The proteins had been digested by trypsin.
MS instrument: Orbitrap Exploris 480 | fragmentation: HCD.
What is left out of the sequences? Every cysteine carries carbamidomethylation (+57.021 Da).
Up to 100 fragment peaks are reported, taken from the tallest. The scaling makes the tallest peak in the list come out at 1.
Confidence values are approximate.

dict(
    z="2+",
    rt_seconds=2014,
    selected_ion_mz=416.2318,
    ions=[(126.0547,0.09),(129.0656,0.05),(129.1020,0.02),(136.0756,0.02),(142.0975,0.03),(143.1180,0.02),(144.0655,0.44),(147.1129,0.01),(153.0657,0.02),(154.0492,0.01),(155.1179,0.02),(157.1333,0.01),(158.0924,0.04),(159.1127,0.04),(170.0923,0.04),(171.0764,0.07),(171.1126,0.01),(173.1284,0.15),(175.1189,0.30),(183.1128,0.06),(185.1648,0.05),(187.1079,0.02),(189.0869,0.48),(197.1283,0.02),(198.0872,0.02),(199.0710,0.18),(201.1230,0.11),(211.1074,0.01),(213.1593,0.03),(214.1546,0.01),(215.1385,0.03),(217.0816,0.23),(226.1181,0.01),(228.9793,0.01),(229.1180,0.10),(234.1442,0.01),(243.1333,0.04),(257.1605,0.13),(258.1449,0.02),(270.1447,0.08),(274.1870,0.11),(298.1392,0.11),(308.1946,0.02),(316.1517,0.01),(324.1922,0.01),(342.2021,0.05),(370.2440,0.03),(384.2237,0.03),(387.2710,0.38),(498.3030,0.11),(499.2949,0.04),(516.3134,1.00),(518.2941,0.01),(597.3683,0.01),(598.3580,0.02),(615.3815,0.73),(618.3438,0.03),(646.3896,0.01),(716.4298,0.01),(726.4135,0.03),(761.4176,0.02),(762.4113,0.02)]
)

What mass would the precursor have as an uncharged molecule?
830.449 Da, where the mass equals 2 times (m/z − 1.00728).

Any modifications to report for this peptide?
No, there is none to report.

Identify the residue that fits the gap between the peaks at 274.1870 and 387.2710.
The two peaks differ by 113.0840; this matches leucine or isoleucine (L/I), residue mass 113.0841.

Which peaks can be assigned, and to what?
- y1, 175.1189
- y2, 274.1870
- y3, 387.2710
- y4, 516.3134
- y5, 615.3815
- y5²⁺, 308.1946
- y6, 716.4298
- b2, 217.0816
- b3, 316.1517
- y1-NH3, 158.0924
- y2-NH3, 257.1605
- y3-NH3, 370.2440
- y4-H2O, 498.3030
- y5-H2O, 597.3683
- y5-NH3, 598.3580
- b2-H2O, 199.0710
- b3-H2O, 298.1392
- a2, 189.0869
- internal-TV-CO, 173.1284
- internal-TV-H2O, 183.1128
- internal-IV-CO, 185.1648
- internal-TV, 201.1230
- internal-VE-H2O, 211.1074
- internal-IV, 213.1593
- internal-EI-CO, 215.1385
- internal-VE, 229.1180
- internal-EI, 243.1333
- internal-VEI-H2O, 324.1922
- internal-VEI, 342.2021

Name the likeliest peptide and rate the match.
DTVEIVR (prob. 99%)

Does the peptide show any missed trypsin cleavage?
There are none.

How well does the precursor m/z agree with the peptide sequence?
The error is -0.9 ppm relative to the theoretical m/z of 416.2322.